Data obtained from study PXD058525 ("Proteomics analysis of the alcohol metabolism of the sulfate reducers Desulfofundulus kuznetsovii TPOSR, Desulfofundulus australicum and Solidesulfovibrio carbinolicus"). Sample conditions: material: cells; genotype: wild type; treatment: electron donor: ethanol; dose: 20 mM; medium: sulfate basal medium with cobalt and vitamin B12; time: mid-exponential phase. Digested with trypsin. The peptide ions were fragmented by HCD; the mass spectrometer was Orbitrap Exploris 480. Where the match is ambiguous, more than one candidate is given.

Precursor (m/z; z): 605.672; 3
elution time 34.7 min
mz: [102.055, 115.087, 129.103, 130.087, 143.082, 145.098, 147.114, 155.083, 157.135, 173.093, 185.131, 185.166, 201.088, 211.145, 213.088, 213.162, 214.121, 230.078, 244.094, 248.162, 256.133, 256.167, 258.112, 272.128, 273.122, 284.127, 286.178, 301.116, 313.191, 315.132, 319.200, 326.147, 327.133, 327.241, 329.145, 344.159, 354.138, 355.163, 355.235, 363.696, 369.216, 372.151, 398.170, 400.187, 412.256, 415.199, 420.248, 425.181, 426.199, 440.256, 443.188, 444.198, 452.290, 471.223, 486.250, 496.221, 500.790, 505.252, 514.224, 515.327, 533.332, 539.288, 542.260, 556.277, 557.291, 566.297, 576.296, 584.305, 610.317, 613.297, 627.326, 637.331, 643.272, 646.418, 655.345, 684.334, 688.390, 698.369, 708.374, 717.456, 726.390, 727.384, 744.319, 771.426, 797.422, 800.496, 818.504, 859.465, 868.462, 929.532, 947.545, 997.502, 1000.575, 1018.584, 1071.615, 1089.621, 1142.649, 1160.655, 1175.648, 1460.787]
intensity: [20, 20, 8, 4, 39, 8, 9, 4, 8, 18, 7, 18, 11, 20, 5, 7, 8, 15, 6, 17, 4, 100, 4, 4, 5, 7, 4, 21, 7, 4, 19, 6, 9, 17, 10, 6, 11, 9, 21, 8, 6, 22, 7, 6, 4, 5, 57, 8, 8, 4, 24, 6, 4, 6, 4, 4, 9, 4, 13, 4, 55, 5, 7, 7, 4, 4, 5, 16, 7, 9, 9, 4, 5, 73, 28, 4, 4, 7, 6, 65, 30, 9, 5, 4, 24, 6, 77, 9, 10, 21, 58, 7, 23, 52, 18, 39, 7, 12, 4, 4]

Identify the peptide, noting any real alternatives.
AALVGGDAAAAETALLTATK
Chance of being right: 0.99

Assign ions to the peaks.
- 256.167: b3
- 818.504: y8
- 646.418: y6
- 717.456: y7
- 947.545: y9
- 420.248: y4
- 533.332: y5
- 1018.584: y10
- 143.082: b2
- 1089.621: y11
- 655.345: b8
- 797.422: b10
- 1000.575: y10-H2O
- 929.532: y9-H2O
- 301.116: internal-GGDA
- 355.235: b4
- 115.087: a2
- 102.055: imm E
- 319.200: y3
- 185.166: internal-LV-CO
- 173.093: internal-TA
- 1071.615: y11-H2O
- 327.241: a4
- 248.162: y2
- 584.305: b7
- 230.078: internal-GGD
- 1160.655: y12
- 201.088: internal-AE
- 868.462: b11
- 500.790: y10-H2O 2+
- 147.114: y1
- 129.103: y1-H2O
- 214.121: internal-VGG
- 157.135: internal-AL-CO
- 145.098: internal-TA-CO
- 997.502: b12
- 1142.649: y12-H2O
- 185.131: internal-AL
- 213.162: internal-LV
- 708.374: b9-H2O
- 244.094: internal-GDA
- 800.496: y8-H2O
- 130.087: y1-NH3
- 566.297: b7-H2O
- 412.256: b5
- 272.128: internal-AAE
- 637.331: b8-H2O
- 515.327: y5-H2O
- 258.112: internal-DAA
- 155.083: internal-TA-H2O
- 286.178: internal-TAL
- 315.132: internal-GDAA

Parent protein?
Small ribosomal subunit protein bS20 (rpsT, A0A4P6HLR1, Solidesulfovibrio carbinolicus), residues 37 to 56.

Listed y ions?
y1, y2, y3, y4, y5, y6, y7, y8, y9, y10, y11 and y12.

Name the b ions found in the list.
b2, b3, b4, b5, b7, b8, b10, b11 and b12.

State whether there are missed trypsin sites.
Count: 0.